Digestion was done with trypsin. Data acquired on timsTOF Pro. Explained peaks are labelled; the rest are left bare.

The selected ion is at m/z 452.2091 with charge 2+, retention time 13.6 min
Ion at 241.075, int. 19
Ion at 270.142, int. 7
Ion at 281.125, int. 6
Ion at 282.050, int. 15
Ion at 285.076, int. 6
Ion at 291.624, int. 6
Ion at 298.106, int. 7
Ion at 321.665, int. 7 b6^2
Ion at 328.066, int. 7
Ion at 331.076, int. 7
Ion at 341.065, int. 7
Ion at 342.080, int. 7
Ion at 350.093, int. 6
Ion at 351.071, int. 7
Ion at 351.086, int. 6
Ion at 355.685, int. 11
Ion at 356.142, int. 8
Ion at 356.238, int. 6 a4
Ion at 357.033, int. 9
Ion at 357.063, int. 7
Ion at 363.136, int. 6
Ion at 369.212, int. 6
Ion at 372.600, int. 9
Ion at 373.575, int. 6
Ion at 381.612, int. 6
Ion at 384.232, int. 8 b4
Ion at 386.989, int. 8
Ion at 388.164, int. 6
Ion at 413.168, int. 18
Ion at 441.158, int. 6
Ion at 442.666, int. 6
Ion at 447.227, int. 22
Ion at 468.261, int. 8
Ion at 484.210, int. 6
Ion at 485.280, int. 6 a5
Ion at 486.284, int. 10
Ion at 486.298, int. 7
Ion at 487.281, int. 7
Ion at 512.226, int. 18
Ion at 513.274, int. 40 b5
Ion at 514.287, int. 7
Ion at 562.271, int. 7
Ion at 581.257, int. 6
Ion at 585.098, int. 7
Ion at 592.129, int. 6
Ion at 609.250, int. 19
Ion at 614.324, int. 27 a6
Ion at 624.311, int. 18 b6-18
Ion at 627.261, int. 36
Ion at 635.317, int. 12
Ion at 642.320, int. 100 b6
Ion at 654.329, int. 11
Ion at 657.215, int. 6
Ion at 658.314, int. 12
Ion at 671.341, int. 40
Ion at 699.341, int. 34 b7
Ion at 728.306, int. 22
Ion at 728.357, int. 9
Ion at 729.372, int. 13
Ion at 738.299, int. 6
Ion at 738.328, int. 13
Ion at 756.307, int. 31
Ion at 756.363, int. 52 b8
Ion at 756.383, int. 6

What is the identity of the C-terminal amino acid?
Glutamate, written E.

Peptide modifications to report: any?
Modifications to report: none.

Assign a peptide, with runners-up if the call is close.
{"RLGGEEGGE": "95%"}

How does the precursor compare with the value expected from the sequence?
m/z calculated: 452.2120. Resulting error: -6.3 ppm.

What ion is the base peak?
m/z 642.320, ion b6, the first 6 residues (RLGGEE), charge 1+.

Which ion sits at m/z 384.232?
The ion at m/z 384.232 is b4, corresponding to the first 4 residues (RLGG), charge 1+.